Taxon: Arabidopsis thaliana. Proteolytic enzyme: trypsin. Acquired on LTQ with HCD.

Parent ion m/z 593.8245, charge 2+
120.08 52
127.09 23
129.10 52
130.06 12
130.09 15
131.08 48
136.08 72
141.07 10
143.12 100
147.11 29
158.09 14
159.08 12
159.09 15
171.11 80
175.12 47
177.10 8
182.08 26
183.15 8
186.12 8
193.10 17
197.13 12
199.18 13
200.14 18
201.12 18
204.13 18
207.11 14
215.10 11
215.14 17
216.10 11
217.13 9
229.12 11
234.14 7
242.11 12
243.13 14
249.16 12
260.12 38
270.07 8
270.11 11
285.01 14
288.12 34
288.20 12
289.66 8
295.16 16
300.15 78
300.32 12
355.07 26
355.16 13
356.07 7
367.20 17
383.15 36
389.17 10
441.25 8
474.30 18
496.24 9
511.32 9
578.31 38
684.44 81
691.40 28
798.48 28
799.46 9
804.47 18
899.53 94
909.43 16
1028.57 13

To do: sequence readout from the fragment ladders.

Precursor m/z = 593.8245, charge = 2+, neutral mass = 1185.634 Da.

y ions: C-terminus first, starting mass water plus a proton (19.018):
y1 175.12: +156.10 = R
y2 288.20: +113.08 = L/I
y4 474.30: +186.10 = a mass that would fit S + V
y6 684.44: +210.14 = a mass that would fit L/I + P
y7 798.48: +114.04 = N
y8 899.53: +101.05 = T
y9 1028.57: +129.04 = E
MH+ - last y ion: 158.07 = T with the terminal +57.02

From the N-terminus, the b series, with one proton (1.007) as its origin:
b1 159.08: +158.07 = T with the terminal +57.02
b2 288.12: +129.04 = E
b3 389.17: +101.05 = T

Reading, N- to C-terminus: [+57.0215]-TETN<210.14><186.10>LR (unresolved stretches are given as masses). Read L as L or I.

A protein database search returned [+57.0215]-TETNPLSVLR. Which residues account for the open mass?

- PL: calculated 210.137, observed 210.14
- SV: calculated 186.100, observed 186.10
Its calculated mass is 1185.635 Da, and the precursor gives 1185.634.

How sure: probable, 85%
Fragment matches:
899.53 → y8
684.44 → y6
131.08 → a1
175.12 → y1
260.12 → a2
288.12 → b2
798.48 → y7
474.30 → y4
158.09 → y1-NH3
1028.57 → y9
288.20 → y2
159.08 → b1
270.11 → b2-H2O
389.17 → b3